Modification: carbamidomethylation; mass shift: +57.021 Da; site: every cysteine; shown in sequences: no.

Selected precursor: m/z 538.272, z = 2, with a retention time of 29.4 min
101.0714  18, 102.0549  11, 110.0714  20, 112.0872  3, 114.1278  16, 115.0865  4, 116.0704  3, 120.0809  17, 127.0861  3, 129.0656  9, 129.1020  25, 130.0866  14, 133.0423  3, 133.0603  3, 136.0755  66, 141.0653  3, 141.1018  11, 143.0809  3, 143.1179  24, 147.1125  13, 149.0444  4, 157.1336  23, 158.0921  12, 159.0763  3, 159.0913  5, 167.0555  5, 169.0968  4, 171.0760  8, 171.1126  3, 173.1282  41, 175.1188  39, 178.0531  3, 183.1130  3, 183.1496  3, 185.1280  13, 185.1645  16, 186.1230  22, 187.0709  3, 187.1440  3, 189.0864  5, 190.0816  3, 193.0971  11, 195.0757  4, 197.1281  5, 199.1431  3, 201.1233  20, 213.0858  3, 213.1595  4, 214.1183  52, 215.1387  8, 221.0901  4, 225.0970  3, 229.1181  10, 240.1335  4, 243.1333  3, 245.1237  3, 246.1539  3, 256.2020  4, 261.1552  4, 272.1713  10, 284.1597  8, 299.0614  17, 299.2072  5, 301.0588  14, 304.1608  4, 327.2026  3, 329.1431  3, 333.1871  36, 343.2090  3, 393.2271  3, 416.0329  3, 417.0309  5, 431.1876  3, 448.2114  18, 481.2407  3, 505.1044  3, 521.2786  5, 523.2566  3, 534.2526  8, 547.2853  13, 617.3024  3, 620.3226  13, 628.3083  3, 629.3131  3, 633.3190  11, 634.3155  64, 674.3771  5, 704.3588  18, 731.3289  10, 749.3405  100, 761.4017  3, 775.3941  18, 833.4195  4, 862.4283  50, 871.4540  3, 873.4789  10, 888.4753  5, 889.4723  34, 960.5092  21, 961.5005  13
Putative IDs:
1. GGVIDSVDASR (near certain)
Molecular formula: C43H74N14O18 | Calculated monoisotopic mass: 1074.5306 Da | Explained intensity: 37% | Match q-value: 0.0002 | Measured neutral mass: 1074.529 Da | Order not shown by the fragments: A9-S10
Peaks accounted for: 175.1188 is y(1) | 333.1871 is y(3) | 448.2114 is y(4) | 547.2853 is y(5) | 634.3155 is y(6) | 749.3405 is y(7) | 862.4283 is y(8) | 961.5005 is y(9) | 214.1183 is b(3) | 327.2026 is b(4) | 158.0921 is y(1)-NH3 | 245.1237 is y(2)-NH3 | 431.1876 is y(4)-NH3 | 731.3289 is y(7)-H2O | 186.1230 is a(3) | 299.2072 is a(4) | 112.0872 is immonium R-NH3

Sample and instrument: Proteins were cut into peptides with trypsin. Recorded with HCD fragmentation (instrument: Q Exactive).